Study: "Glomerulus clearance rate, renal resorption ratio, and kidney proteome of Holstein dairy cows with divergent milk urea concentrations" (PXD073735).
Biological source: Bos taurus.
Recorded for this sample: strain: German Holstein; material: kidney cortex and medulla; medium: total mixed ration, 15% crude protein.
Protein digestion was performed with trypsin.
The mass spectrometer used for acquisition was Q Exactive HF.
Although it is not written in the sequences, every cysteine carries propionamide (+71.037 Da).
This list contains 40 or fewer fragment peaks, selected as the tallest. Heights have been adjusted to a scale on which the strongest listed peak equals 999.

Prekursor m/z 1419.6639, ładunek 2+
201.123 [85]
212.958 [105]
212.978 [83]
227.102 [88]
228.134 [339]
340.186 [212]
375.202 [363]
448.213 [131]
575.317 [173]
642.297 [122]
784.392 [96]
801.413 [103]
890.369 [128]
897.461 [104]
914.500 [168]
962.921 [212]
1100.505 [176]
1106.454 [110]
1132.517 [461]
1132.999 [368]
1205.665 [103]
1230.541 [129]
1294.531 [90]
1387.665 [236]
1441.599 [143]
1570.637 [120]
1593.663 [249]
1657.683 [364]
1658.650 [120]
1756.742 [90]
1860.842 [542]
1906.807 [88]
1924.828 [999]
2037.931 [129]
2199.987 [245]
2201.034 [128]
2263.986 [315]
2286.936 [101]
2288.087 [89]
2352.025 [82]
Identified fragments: 448.213 = y4; 642.297 = y6 +GH; 890.369 = y8 +TM[Oxidation]; 1106.454 = y10 +SE; 1294.531 = y12 +ST; 1441.599 = y13 +F; 1570.637 = y14 +E; 1657.683 = y15 +S; 1756.742 = y16 +V; 1924.828 = y18 +PA; 962.921 = y18^2+; 2037.931 = y19 +L; 2263.986 = y21 +PE; 1132.517 = y21^2+; 228.134 = b2 +LN; 375.202 = b3 +F; 575.317 = b5 +LS; 801.413 = b7 +PE; 914.500 = b8 +L; 1860.842 = y18-CH4SO; 1906.807 = y18-H2O; 1100.505 = y21-CH4SO^2+; 784.392 = b7-NH3; 897.461 = b8-NH3; 1387.665 = precursor-CH4SO^2+; 201.123 = int LS; 227.102 = int PE; 340.186 = int PEL
Candidate: LNFLSPELPAVSEFSTSETM[Oxidation]GHSADR
Match confidence: firm
Modifications: oxidation on M20
Elemental formula: C122H188N32O44S
Theoretical neutral mass: 2837.3178 Da
Mass error: -1.6 ppm
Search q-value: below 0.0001
Species: Bos taurus
Stretches of unproven order: L1-N2, L4-S5, P6-E7, P9-A10, S15-T16, S17-E18, T19-M20, G21-H22, S23-R26